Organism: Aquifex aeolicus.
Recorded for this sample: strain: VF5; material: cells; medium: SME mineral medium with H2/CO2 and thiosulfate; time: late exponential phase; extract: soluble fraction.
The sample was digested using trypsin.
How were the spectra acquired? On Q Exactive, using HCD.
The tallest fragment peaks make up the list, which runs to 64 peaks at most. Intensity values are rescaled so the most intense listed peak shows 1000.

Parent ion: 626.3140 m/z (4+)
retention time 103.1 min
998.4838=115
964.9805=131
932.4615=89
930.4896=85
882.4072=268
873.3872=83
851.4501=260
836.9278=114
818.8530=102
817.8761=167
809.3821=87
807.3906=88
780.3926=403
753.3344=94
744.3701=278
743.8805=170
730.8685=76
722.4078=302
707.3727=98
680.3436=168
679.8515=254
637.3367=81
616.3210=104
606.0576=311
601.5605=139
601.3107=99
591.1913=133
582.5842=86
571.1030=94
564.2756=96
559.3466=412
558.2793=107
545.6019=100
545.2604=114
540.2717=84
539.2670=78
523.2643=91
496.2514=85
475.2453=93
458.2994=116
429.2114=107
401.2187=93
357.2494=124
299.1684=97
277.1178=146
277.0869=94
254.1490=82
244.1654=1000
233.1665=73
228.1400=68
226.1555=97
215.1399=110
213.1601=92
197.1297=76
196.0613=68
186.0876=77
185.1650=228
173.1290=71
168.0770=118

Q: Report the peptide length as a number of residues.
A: Number of residues: 21.

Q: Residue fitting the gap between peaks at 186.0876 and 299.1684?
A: Gap of 113.0808 observed, consistent with residue mass 113.0841 for leucine or isoleucine (L/I).

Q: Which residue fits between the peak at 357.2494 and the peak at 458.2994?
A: Gap of 101.0500 observed, consistent with residue mass 101.0477 for threonine (T).

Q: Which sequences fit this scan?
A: QGIFEPHRLPAEEM(+15.99)EYTTLPK
Confidence: confident, 99%

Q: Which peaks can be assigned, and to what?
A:
  168.0770 b2-18
  186.0876 b2
  197.1297 TL-18 internal
  215.1399 TL internal
  226.1555 y2-18
  244.1654 y2
  277.0869 EM(+15.99) internal
  277.1178 FE internal
  299.1684 b3
  357.2494 y3
  429.2114 b4-17
  458.2994 y4
  559.3466 y5
  564.2756 y9^2+
  679.8515 b12-17^2+
  722.4078 y6
  743.8805 b13-18^2+
  744.3701 b13-17^2+
  817.8761 b14-17^2+
  851.4501 y7
  882.4072 b15-17^2+
  998.4838 y8

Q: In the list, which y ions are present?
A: y2, y3, y4, y5, y6, y7, y8 and y9.